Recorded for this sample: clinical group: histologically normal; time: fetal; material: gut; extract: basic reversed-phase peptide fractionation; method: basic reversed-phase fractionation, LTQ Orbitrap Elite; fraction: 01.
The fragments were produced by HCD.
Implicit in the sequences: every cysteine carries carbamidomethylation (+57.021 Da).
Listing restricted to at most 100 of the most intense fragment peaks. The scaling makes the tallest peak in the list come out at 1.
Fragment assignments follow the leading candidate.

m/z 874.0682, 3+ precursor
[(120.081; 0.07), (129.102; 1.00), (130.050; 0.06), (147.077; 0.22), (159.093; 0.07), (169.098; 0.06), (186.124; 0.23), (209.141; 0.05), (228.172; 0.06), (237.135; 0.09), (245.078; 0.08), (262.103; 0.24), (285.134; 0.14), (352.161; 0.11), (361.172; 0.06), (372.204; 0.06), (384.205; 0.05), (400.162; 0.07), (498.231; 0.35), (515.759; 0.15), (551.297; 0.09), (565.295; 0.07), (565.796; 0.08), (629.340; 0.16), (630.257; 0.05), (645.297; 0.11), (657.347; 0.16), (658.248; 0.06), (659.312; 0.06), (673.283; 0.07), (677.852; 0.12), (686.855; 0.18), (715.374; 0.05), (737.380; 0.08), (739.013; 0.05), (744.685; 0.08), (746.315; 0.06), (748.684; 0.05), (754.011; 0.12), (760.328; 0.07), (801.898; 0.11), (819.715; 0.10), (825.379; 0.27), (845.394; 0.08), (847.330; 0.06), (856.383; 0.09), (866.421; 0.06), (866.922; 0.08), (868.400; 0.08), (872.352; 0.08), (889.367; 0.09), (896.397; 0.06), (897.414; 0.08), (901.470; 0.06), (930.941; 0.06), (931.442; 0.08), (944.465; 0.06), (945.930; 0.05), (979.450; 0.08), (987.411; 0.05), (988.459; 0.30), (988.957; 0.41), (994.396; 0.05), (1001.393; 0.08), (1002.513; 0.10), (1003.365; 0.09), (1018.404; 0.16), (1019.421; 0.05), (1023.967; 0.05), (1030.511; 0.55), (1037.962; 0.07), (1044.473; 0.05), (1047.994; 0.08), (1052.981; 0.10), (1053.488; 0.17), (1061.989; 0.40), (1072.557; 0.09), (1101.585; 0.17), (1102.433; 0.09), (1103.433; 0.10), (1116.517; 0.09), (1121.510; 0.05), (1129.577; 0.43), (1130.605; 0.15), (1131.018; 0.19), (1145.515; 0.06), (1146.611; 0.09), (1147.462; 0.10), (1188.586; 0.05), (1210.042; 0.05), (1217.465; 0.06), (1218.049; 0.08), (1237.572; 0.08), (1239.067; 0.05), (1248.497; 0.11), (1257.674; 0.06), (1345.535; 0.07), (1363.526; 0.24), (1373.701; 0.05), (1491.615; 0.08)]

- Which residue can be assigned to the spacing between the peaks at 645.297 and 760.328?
  Spacing 115.031 -> aspartate (D), residue mass 115.027.

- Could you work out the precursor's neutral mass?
  It is 2619.183 Da, since (m/z − 1.00728) × 3 gives that value.

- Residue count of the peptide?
  Its length is 21 residues.

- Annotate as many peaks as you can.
  147.077 -> y1+, 262.103 -> y2+, 361.172 -> y3+, 498.231 -> y4+, 645.297 -> y5+, 760.328 -> y6+, 889.367 -> y7+, 1018.404 -> y8+, 1147.462 -> y9+, 1248.497 -> y10+, 1363.526 -> y11+, 1491.615 -> y12+, 746.315 -> y12++, 1218.049 -> y19++, 186.124 -> b2+, 372.204 -> b3+, 657.347 -> b5+, 901.470 -> b7+, 1030.511 -> b8+, 515.759 -> b8++, 1129.577 -> b9+, 565.295 -> b9++, 1257.674 -> b10+, 629.340 -> b10++, 686.855 -> b11++, 737.380 -> b12++, 801.898 -> b13++, 866.421 -> b14++, 930.941 -> b15++, 988.459 -> b16++, 1061.989 -> b17++, 1237.572 -> b20++, 130.050 -> y1-NH3+, 245.078 -> y2-NH3+, 872.352 -> y7-NH3+, 1001.393 -> y8-NH3+, 169.098 -> b2-NH3+, 677.852 -> b11-H2O++, 979.450 -> b16-H2O++, 1052.981 -> b17-H2O++, 1053.488 -> b17-NH3++, 1121.510 -> b18-H2O++, 1002.513 -> a8+, 1101.585 -> a9+, 868.400 -> prec-NH3+++, 209.141 -> internal-HV-CO, 228.172 -> internal-VK, 237.135 -> internal-HV, 285.134 -> internal-FH, 352.161 -> internal-HVD, 384.205 -> internal-FHV, 400.162 -> internal-DFH, 120.081 -> immonium F, 159.093 -> immonium W, 565.796 -> b9++ 13C, 866.922 -> b14++ 13C, 931.442 -> b15++ 13C, 988.957 -> b16++ 13C

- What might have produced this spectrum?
  - GKWERPFEVKDTEEEDFHVDQ [99%]

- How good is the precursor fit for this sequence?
  Referenced to the computed m/z of 874.0699, the error is -1.9 ppm.

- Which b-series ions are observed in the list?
  b2, b3, b5, b7, b8, b9, b10, b11, b12, b13, b14, b15, b16, b17 and b20.